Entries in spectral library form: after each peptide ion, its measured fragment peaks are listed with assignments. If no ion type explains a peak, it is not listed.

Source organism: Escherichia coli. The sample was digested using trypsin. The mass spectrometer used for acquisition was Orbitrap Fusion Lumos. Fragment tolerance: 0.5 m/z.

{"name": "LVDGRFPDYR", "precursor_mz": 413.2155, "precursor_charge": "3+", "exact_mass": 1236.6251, "productMz": [338.19, 175.11, 185.16, 688.34, 120.08, 136.05, 321.12, 158.07, 550.30, 689.27, 697.38, 271.12, 213.04], "RelativeIntensity": [1000, 377, 281, 241, 240, 224, 150, 108, 82, 80, 73, 71, 66], "label": ["y2", "y1", "a2", "b6", "imm(F)", "imm(Y)", "y2-17", "y1-17", "y4", "b6 iso1", "y5", "b5^2", "b2"]}
Match probability: 99%

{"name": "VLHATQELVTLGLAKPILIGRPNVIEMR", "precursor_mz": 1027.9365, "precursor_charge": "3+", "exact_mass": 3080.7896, "productMz": [350.21, 306.18, 1490.76, 211.15, 1491.74, 175.21, 421.22, 324.24, 858.41, 332.14, 1046.54, 779.34, 1280.63, 1331.67, 939.01, 213.12, 1507.74, 351.18, 818.39, 892.43, 1096.08, 418.22, 322.18], "RelativeIntensity": [1000, 613, 558, 395, 369, 361, 328, 318, 269, 248, 246, 235, 213, 202, 198, 188, 188, 188, 170, 167, 167, 159, 156], "label": ["b3", "y2", "y13-17", "b4^2", "y13-17 iso1", "y1", "b4", "y5^2", "y7", "b3-18", "y19^2", "b7", "y23^2 or y11-17", "y24^2", "y17^2", "b2", "y13", "b3 iso1", "y14^2", "b8", "y20^2", "y3-17", "a3"]}
Match probability: 99%

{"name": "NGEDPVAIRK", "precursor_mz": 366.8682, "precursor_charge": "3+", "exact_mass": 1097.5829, "productMz": [487.32, 586.38, 488.31, 342.24, 416.26, 683.36, 155.07, 286.15, 129.12, 470.27, 587.45, 267.09, 303.16, 284.10, 147.09, 301.14], "RelativeIntensity": [1000, 441, 283, 243, 219, 194, 151, 150, 146, 137, 134, 134, 111, 90, 76, 65], "label": ["y4", "y5", "y4 iso1", "y6^2 or b7^2", "y3", "y6 or b7", "b2-17", "y2-17", "y1-18", "y4-17", "y5 iso1", "y7^3", "y2", "b3-17", "y1", "b3"]}
Match probability: 99%